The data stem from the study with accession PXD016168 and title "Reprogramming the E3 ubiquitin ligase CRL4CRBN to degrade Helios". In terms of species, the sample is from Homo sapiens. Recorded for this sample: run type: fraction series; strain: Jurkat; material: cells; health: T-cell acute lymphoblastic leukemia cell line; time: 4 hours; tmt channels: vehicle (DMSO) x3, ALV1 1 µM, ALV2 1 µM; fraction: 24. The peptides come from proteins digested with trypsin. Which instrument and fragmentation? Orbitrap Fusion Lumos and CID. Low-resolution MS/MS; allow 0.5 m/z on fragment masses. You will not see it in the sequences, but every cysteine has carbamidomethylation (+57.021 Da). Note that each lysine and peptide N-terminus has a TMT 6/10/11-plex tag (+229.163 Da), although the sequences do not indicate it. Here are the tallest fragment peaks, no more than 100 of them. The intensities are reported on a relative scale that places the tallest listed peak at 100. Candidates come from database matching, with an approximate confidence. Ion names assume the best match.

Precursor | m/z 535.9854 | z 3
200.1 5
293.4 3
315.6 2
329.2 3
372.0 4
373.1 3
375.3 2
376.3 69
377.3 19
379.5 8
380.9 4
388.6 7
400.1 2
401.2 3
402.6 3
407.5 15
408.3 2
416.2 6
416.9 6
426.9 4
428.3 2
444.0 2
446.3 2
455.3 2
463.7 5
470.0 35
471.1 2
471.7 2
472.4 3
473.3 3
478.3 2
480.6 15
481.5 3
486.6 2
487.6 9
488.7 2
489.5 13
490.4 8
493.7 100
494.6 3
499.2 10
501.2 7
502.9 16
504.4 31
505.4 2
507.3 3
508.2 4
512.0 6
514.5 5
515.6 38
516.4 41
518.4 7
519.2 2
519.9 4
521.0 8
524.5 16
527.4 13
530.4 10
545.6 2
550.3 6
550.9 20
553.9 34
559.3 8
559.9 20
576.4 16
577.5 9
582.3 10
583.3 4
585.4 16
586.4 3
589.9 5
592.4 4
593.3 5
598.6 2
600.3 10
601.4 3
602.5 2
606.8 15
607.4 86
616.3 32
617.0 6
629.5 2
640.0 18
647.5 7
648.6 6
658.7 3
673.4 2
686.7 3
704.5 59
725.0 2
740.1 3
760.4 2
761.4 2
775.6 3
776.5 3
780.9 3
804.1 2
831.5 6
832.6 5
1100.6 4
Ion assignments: 329.2 -> b1 | 376.3 -> y1 | 377.3 -> y1 13C | 407.5 -> b6-H2O²⁺ | 428.3 -> b2 | 480.6 -> b7²⁺ | 489.5 -> y2 | 515.6 -> b8²⁺ or y8-H2O²⁺ | 524.5 -> y8²⁺ | 530.4 -> precursor-H2O³⁺ | 576.4 -> y3 | 589.9 -> y9²⁺ | 606.8 -> b10-H2O²⁺ | 616.3 -> b10²⁺ | 629.5 -> y4-H2O | 647.5 -> y4 | 760.4 -> b5 | 775.6 -> y5 | 831.5 -> b6
Candidate: VVMNSAQASIK (confidence 99%)
Modifications: only the fixed ones
Theoretical neutral mass: 1604.9326 Da
Share of listed intensity explained: 27%
Bond coverage: 9 of 10
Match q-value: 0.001
Source protein: Endosome-associated-trafficking regulator 1 (ENTR1, Q96C92)
Location: 393-403
Protein's organism: Homo sapiens